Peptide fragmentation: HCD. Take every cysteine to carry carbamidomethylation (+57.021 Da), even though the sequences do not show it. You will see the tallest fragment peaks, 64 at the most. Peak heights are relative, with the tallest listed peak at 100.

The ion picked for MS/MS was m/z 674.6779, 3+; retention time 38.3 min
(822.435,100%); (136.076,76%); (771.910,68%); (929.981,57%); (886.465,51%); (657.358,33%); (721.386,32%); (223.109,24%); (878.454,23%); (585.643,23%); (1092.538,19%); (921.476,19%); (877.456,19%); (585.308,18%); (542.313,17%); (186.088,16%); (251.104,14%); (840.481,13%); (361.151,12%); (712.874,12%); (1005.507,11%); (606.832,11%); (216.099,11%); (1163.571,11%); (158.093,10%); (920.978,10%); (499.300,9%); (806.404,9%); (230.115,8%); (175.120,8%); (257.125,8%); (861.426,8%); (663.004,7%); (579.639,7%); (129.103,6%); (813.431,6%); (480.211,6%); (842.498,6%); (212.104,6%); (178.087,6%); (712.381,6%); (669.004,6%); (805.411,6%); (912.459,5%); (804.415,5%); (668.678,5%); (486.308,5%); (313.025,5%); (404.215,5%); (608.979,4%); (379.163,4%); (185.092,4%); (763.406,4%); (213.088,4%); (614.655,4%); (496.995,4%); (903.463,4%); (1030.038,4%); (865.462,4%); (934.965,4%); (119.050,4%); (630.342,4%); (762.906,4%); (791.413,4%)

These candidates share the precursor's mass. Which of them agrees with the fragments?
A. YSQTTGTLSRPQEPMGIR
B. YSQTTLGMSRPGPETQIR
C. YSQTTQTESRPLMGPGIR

C, sequence YSQTTQTESRPLMGPGIR. Matched b and y ion counts: 9 for A, 9 for B and 15 for C.

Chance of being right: 99%
What each peak is: imm(Y) (136.08), y1-NH3 (158.09), y1 (175.12), int(GPG) (212.10), int(SQ) (216.10), a2 (223.11), int(QT) (230.12), b2 (251.10), b3-H2O (361.15), b3 (379.16), b4 (480.21), y5 (499.30), y10^2+ (542.31), y11^2+ (606.83), y6 (630.34), y12^2+ (657.36), parent-H2O^3+ (668.68), parent-NH3^3+ (669.00), y13-H2O^2+ (712.38), y13-NH3^2+ (712.87), y13^2+ (721.39), y14-H2O^2+ (762.91), y14-H2O^2+ iso1 (763.41), y14^2+ (771.91), y15-H2O^2+ (813.43), y15^2+ (822.44), y8 (840.48), y16-H2O^2+ (877.46), y16^2+ (886.47), y17-H2O^2+ (920.98), y17-H2O^2+ iso1 (921.48), y17^2+ (929.98)